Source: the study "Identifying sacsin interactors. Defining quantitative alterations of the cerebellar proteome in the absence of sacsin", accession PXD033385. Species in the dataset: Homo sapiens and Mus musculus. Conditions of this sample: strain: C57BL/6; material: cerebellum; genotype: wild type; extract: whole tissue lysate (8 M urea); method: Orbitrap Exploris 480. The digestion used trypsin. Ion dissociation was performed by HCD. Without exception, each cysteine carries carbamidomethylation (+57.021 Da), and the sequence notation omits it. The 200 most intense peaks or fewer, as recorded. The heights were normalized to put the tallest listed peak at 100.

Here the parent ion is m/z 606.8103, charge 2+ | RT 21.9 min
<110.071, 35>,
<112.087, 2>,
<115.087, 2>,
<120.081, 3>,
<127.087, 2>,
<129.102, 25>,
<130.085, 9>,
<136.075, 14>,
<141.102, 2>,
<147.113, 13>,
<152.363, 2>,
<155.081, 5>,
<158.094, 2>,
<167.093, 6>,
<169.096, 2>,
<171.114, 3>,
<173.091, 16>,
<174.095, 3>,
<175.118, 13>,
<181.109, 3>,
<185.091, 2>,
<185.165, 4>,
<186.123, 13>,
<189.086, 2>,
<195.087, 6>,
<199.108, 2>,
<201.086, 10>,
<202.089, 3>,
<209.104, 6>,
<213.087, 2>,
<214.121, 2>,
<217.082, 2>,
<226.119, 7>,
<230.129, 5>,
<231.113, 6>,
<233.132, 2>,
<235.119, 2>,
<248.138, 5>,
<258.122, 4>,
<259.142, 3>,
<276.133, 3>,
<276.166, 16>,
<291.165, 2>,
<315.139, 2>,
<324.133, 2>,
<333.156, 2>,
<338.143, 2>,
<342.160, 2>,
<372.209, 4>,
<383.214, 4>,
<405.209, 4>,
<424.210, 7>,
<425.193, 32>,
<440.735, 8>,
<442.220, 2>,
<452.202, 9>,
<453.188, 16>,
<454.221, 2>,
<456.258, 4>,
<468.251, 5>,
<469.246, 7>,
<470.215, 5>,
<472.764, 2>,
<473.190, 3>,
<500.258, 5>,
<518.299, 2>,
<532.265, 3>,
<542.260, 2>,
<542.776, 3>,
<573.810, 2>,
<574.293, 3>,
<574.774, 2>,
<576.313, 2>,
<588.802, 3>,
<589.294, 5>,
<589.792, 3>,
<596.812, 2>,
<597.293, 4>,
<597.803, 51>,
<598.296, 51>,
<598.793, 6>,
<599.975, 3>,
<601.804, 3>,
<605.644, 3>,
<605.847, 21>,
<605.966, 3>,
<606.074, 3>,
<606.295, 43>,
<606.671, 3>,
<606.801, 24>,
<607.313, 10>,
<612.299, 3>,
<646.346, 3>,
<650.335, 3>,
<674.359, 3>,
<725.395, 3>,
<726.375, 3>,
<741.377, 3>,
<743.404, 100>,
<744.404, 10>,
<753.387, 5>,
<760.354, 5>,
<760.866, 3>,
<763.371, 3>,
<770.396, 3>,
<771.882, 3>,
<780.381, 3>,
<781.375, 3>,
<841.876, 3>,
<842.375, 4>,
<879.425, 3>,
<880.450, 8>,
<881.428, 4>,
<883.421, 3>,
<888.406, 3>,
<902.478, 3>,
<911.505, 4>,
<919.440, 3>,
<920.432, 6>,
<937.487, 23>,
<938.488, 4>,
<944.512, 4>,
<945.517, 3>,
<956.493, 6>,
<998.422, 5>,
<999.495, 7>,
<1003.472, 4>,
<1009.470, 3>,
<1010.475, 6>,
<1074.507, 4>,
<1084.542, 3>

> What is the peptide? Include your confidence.
1. QFGHPQIETR, near certain, 99%

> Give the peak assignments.
ion	m/z
Imm-H	110.07
Imm-R-NH3	112.09
Imm-F	120.08
y_1-NH3+	158.09
GH-CO internal	167.09
y_1+	175.12
GH internal	195.09
PQ internal	226.12
HP internal	235.12
a_2+	248.14
b_2-H2O+	258.12
y_2-NH3+	259.14
b_2+	276.13
y_2+	276.17
b_3-H2O+	315.14
b_3+	333.16
y_6++	372.21
y_3+	405.21
y_7++	440.74
a_4+	442.22
b_4-H2O+	452.20
b_4-NH3+	453.19
y_8++	469.25
b_4+	470.22
y_4+	518.30
y_9++	542.78
prec-H2O++	597.80
prec-NH3++	598.30
prec-NH3++ 13C	598.79
y_5+	646.35
y_6-H2O+	725.40
y_6-NH3+	726.38
y_6+	743.40
y_6+ 13C	744.40
y_7+	880.45
b_8-H2O+	919.44
b_8-NH3+	920.43
y_8+	937.49
y_8+ 13C	938.49
y_9+	1084.54

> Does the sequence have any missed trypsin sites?
No.